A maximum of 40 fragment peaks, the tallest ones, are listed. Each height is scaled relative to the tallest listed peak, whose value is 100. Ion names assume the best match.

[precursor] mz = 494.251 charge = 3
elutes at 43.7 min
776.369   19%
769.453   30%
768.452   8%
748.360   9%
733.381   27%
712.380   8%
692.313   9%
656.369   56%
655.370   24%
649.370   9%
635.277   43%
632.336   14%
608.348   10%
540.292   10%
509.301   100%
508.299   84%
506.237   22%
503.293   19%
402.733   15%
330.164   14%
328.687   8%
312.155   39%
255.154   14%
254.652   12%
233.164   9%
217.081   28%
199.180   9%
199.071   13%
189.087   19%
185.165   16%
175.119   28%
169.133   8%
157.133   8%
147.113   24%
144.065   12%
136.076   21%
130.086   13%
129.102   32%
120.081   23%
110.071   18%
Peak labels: 136.076 [Imm-Y], 175.119 [y1], 503.293 [y4], 506.237 [b4], 632.336 [y5], 635.277 [b5], 733.381 [y6], 748.360 [b6]
Assignment: RAYDEITENLTR
Probability correct: 99%
Alternatives: -
Mods: none
Calculated mass: 1479.7318 Da
Matched intensity: 21%
Bond coverage: 6 of 11
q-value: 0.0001
Neutral mass: 1479.731 Da
Likely also present: DTLFPHVR, charge 2, m/z 492.77; its peaks: 217.081 [b2], 330.164 [b3], 508.299 [y4], 655.370 [y5], 768.452 [y6]

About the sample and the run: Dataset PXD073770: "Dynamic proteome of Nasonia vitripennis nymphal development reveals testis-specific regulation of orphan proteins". The sample was prepared from Nasonia vitripennis. The proteins were cleaved with trypsin. Acquired on Q Exactive HF.